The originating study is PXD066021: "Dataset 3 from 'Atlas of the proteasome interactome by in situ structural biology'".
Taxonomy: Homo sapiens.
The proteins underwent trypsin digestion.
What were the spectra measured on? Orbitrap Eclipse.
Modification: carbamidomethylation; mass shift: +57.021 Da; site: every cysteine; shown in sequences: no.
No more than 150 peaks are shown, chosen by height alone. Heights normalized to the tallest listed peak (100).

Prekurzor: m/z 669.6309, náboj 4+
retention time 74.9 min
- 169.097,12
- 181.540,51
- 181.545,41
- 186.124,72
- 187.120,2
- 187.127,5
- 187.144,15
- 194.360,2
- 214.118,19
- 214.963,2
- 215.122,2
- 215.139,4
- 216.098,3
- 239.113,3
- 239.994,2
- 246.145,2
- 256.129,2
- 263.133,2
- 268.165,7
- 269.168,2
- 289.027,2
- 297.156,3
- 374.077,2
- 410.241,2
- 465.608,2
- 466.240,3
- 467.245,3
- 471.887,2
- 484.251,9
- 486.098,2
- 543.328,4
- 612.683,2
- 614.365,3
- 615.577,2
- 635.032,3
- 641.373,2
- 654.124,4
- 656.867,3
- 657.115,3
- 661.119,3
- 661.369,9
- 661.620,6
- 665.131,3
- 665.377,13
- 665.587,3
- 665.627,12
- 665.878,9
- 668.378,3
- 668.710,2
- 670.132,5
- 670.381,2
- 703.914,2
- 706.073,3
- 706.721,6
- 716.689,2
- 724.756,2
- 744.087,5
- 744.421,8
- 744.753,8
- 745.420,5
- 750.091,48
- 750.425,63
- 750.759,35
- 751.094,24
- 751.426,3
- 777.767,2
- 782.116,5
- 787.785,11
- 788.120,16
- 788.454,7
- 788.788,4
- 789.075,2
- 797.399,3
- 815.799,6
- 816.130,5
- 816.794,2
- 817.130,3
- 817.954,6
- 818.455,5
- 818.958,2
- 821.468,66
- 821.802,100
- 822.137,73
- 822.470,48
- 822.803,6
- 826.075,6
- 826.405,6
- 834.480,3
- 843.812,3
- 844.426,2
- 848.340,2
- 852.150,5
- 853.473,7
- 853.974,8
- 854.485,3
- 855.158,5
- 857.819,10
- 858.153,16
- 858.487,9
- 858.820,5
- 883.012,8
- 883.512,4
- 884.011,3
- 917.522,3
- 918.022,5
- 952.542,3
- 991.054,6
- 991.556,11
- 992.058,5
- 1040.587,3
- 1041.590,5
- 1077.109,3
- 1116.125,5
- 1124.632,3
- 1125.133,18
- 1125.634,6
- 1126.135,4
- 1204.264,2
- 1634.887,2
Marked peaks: 246.145 (y2 +NL) | 484.251 (y4 +HT) | 844.426 (y7 +NFV) | 1634.887 (y14) | 817.954 (y14^2) | 853.473 (y15^2 +A) | 917.522 (y16^2 +K) | 991.054 (y17^2 +F) | 1040.587 (y18^2 +V) | 1124.632 (y20^2 +PA) | 750.091 (y20^3) | 787.785 (y21^3 +L) | 821.468 (y22^3 +T) | 214.118 (b2 +NV) | 466.240 (y4-H2O) | 1116.125 (y20-NH3^2) | 297.156 (b3-H2O) | 410.241 (b4-H2O) | 186.124 (a2) | 665.131 (precursor-H2O^4) | 665.377 (precursor-NH3^4) | 169.097 (internal-PA) | 187.144 (internal-TL-CO) | 215.139 (internal-TL) | 216.098 (internal-TN) | 239.113 (internal-HT) | 268.165 (internal-PAV) | 543.328 (internal-PAVFK) | 614.365 (internal-PAVFKA) | 187.127 (a2 M+1) | 215.122 (b2 M+1) | 269.168 (internal-PAV M+1) | 665.627 (precursor-NH3^4 M+1) | 665.878 (precursor-NH3^4 M+2) | 750.425 (y20^3 M+1) | 750.759 (y20^3 M+2) | 751.094 (y20^3 M+3) | 788.120 (y21^3 M+1) | 788.454 (y21^3 M+2) | 788.788 (y21^3 M+3) | 818.455 (y14^2 M+1) | 818.958 (y14^2 M+2) | 821.802 (y22^3 M+1) | 822.137 (y22^3 M+2) | 822.470 (y22^3 M+3) | 853.974 (y15^2 M+1) | 918.022 (y16^2 M+1) | 991.556 (y17^2 M+1) | 992.058 (y17^2 M+2)
First choice: NVTLPAVFKAPIRPDIVNFVHTNL - good, 90%
Chemical formula: C125H199N33O32; Calculated mass: 2674.4959 Da; Error: -0.5 ppm; Cleavages seen: 11 of 23; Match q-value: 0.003; Protein: Large ribosomal subunit protein uL4 (RPL4, P36578); Residues: 21-44; Stretches of unproven order: N1-V2, P5-A6, P11-V17, N18-V20, H21-T22, N23-L24